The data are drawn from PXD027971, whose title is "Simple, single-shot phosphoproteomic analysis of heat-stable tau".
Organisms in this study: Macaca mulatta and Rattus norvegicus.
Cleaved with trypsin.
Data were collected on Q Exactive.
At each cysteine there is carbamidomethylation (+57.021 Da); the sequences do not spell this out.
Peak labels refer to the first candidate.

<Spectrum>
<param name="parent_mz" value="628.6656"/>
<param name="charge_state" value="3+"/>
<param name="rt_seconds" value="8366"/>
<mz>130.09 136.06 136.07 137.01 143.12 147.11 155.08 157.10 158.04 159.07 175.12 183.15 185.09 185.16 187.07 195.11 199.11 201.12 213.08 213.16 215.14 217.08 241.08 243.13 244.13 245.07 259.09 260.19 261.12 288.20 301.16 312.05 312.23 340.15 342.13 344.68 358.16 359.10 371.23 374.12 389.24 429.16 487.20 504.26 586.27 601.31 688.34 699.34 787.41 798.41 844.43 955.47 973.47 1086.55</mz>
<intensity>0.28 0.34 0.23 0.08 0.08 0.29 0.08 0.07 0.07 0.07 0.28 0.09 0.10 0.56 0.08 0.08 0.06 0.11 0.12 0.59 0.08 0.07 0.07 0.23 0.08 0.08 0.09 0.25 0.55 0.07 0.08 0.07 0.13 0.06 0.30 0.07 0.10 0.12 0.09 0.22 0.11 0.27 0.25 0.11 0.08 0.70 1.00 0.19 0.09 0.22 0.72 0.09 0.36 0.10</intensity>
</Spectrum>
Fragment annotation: 130.09: y1-NH3 | 147.11: y1 | 157.10: int. GV | 159.07: int. EG-CO | 185.09: int. SP | 185.16: a2 | 187.07: int. EG | 213.08: int. PD | 213.16: b2 | 215.14: int. EL-CO | 217.08: int. DE-CO | 241.08: int. EE-H2O | 243.13: int. EL | 244.13: int. GVS | 245.07: int. DE | 259.09: int. EE | 260.19: y2 | 301.16: y5++ | 312.23: b3 | 340.15: int. LDE-H2O | 342.13: int. PDE | 344.68: y6++ | 358.16: int. LDE | 371.23: y3-H2O | 374.12: int. DEE | 389.24: y3 | 429.16: int. SPDE | 487.20: int. LDEE | 504.26: y4 | 601.31: y5 | 688.34: y6 | 787.41: y7 | 798.41: b7 | 844.43: y8 | 955.47: y9-H2O | 973.47: y9 | 1086.55: y10
Best match: LVVLDEELEGVSPDELK, probability 99%
Molecular formula: C83H138N18O31
Protein: Glia maturation factor beta (Gmfb, Q63228)
Position in protein: 42-58
Protein's organism: Rattus norvegicus
Neutral mass: 1882.975 Da
Stretches of unproven order: L1-V2, L4-E7